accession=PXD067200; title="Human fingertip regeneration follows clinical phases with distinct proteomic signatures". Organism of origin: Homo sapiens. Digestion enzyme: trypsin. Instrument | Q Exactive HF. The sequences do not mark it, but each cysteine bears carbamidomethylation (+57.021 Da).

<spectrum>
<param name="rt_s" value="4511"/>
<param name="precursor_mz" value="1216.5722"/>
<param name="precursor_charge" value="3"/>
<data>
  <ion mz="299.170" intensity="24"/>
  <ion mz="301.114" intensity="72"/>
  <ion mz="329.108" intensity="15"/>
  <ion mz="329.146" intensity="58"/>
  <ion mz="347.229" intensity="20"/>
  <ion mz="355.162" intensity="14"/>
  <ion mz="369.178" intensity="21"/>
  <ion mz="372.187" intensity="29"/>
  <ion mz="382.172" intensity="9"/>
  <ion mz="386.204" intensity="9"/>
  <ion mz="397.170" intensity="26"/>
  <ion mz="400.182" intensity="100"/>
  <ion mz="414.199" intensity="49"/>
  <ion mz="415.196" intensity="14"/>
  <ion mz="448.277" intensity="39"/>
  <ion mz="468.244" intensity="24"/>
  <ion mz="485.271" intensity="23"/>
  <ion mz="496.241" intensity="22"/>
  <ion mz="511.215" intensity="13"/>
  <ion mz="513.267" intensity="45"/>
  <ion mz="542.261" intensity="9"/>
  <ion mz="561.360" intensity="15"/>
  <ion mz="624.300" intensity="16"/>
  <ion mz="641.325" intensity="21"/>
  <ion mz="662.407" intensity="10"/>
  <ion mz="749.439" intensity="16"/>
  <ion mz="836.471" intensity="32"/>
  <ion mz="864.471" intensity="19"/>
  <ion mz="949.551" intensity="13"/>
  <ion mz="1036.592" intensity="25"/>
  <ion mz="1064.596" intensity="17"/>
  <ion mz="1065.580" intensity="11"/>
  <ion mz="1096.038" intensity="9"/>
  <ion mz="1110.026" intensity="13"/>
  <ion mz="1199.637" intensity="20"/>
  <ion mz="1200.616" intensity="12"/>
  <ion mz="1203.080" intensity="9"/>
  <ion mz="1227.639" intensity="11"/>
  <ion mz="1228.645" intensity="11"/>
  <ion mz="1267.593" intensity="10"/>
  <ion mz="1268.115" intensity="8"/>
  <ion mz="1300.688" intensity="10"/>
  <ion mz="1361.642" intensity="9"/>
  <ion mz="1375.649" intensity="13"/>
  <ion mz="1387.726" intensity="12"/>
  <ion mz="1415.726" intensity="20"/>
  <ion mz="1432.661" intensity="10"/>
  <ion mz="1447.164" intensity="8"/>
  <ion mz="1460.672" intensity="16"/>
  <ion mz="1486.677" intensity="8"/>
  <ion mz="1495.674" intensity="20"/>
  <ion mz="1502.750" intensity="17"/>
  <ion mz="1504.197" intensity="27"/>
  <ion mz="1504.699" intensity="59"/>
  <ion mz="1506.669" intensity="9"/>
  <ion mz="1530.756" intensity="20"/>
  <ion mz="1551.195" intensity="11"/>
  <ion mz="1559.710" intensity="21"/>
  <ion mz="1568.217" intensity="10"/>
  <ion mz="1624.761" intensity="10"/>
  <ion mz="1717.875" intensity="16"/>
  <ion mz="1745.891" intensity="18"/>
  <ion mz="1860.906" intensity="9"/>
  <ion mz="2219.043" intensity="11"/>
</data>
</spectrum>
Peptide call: VDNALQSGNSQESVTEQDSKDS(fo)TYSLSSTLTLSK
Conf.: tentative, 45%
Runners-up: VDNALQSGNSQESVTEQDS(fo)KDSTYSLSSTLTLSK (doubtful, 30%)
These differ only in where the modification sits.
Peaks accounted for, assuming the first:
m/z 400.182: b4
m/z 301.114: int. DNA
m/z 1504.699: y28++ 13C
m/z 329.146: b3
m/z 414.199: int. DNAL
m/z 513.267: b5
m/z 448.277: y4
m/z 836.471: y8
m/z 372.187: a4
m/z 1504.197: y28++
m/z 1036.592: y10
m/z 299.170: int. NAL
m/z 485.271: a5
m/z 496.241: b5-NH3
m/z 1559.710: y29-NH3++
m/z 641.325: b6
m/z 1199.637: y11
m/z 1415.726: y13
m/z 347.229: y3
m/z 1495.674: y28-NH3++
m/z 1530.756: y14
m/z 1745.891: y16
m/z 1460.672: y27++
m/z 624.300: b6-NH3
m/z 749.439: y7
m/z 561.360: y5
m/z 1110.026: y20++
m/z 949.551: y9
m/z 2219.043: y20
m/z 1568.217: y29++
m/z 1300.688: y12
m/z 1267.593: y23++
m/z 662.407: y6
m/z 1624.761: y30++
m/z 1203.080: y22++
m/z 1860.906: y17
m/z 382.172: b4-H2O
m/z 386.204: int. LQSG